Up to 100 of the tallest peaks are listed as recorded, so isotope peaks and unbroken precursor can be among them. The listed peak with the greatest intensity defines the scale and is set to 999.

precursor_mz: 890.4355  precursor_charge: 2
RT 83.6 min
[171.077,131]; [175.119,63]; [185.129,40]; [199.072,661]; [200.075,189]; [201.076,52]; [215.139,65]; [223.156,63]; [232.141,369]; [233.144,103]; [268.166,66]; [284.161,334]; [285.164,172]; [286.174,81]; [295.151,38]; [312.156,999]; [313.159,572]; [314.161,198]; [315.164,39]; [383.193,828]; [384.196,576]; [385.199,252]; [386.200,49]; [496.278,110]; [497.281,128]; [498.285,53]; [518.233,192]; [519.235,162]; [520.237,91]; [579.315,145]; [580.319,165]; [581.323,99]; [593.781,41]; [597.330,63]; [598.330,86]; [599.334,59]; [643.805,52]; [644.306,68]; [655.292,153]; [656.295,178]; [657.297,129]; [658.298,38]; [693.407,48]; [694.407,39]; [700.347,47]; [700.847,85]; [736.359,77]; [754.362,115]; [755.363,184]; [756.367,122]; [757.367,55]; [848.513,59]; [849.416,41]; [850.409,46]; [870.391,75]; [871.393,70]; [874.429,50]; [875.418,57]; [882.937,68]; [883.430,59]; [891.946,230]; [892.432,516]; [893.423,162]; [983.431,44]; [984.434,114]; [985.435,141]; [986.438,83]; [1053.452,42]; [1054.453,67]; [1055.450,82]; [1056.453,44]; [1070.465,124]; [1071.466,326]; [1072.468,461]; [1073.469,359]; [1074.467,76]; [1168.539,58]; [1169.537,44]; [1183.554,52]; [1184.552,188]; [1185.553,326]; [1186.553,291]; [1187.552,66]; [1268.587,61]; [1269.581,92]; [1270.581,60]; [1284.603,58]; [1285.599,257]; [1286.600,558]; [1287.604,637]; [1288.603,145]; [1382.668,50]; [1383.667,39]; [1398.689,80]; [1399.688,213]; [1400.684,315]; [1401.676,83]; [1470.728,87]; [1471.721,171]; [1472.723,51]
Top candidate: (+26.02)-DGLALTLSNDVHGNDGR [highly likely]
Calculated mass: 1778.8547 Da
Matched intensity: 31%
Backbone bonds with an ion: 12 of 16
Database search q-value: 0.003
Order not fixed by the main ion series: D1-G2, N9-D10, G13-D15
Interpreted peaks:
- a2, 171.08
- y1, 175.12
- b2, 199.07
- b2 isotope, 200.08
- b2 2nd isotope, 201.08
- y2, 232.14
- y2 isotope, 233.14
- int ALT-H2O, 268.17
- a3, 284.16
- int ALT, 286.17
- b3, 312.16
- b4, 383.19
- b5, 496.28
- y5, 518.23
- b6-H2O, 579.32
- b6, 597.33
- y6, 655.29
- y7, 754.36
- y9, 983.43
- y10, 1070.47
- y11, 1183.55
- y12, 1284.60

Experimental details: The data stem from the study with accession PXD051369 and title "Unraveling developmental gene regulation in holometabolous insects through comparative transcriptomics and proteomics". organism=Bombyx mori. Recorded for this sample: material: whole animal; time: egg, freshly laid (white); stage: egg. Proteins were cut into peptides with trypsin. Instrument: Orbitrap Exploris 480, HCD.